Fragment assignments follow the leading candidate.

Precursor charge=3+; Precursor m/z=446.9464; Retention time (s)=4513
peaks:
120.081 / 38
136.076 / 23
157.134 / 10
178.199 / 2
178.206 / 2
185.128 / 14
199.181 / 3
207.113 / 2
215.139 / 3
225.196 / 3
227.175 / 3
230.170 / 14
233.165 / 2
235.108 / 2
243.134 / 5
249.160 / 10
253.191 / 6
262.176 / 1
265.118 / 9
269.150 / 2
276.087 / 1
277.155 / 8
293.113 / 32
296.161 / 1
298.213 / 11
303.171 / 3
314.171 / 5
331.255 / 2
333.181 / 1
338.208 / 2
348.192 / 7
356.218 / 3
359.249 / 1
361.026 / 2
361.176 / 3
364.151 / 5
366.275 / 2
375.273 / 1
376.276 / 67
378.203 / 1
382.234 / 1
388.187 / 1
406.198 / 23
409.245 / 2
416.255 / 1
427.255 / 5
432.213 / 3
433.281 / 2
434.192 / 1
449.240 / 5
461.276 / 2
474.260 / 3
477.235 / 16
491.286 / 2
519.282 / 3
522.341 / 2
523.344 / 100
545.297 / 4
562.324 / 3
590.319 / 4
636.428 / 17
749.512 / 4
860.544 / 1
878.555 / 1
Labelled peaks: y1 376.276, y2 523.344, y2²⁺ 262.176, y3 636.428, y4 749.512, y5 878.555, b2 185.128, b3 298.213, b4 461.276, b5 590.319, y1-NH3 359.249, y5-H2O 860.544, a2 157.134, a4 433.281, a5 562.324, internal LL-CO 199.181, internal EL-CO 215.139, internal LL 227.175, internal EL 243.134, internal IY-CO 249.160, internal YE-CO 265.118, internal IY 277.155, internal YE 293.113, internal ELL-H2O 338.208, internal AIY 348.192, internal ELL 356.218, internal IYE-H2O 388.187, internal IYE 406.198, internal AIYE 477.235, internal IYEL 519.282, F immonium 120.081, Y immonium 136.076, cleaved tag 230.170
Candidates, best first:
#1 IAIYELLFK(+229.16), 0.99
Modified residues: a TMT 6/10/11-plex tag on K9
Formula: C64[13C]4H108N11[15N]O15
Precursor error: +0.9 ppm
Matched intensity: 85%
Cleavages seen: 7 of 8
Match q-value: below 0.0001

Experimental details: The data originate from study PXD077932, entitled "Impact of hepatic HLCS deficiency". Sample origin: Mus musculus. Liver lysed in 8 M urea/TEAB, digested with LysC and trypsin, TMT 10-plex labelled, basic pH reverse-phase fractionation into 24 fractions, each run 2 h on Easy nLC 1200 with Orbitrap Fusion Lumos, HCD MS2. Sample details: run type: fraction series; material: liver; genotype: Hlcs floxed; time: 24 h fasted; tmt mix: eGFP-injected control and iCre-injected Hlcs liver knockout; fraction: 12. enzyme=trypsin. MS2 spectra: HCD, acquired on Orbitrap Fusion Lumos.